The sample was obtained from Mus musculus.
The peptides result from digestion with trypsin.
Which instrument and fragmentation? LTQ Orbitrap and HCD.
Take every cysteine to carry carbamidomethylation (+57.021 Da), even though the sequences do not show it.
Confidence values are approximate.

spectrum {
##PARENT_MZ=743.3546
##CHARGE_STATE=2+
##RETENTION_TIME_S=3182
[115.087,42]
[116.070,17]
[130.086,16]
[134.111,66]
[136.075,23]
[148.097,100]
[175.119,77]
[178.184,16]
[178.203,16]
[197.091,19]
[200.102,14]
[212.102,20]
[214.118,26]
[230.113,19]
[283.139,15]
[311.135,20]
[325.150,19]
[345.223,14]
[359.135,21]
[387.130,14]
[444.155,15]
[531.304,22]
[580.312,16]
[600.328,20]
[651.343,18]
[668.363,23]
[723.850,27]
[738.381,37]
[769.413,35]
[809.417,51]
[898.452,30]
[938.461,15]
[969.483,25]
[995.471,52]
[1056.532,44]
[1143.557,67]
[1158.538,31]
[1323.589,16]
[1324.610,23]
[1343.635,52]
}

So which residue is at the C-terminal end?
Arginine [R].

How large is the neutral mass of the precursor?
1484.695 Da; that is (m/z − 1.00728) times 2.

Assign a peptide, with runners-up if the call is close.
[Dimethyl]-NGQYGEASALYER (highly likely, 90%)

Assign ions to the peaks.
115.09	a1
136.08	immonium Y
175.12	y1
200.10	b2
212.10	internal ASA-H2O
230.11	internal ASA
311.14	b3-NH3
580.31	y4
651.34	y5
738.38	y6
809.42	y7
938.46	y8
995.47	y9
1158.54	y10
1343.64	y12

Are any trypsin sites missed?
No, none.

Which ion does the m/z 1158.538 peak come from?
m/z 1158.538: y10, the last 10 residues (YGEASALYER), charge 1+.

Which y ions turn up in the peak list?
y1, y4, y5, y6, y7, y8, y9, y10 and y12.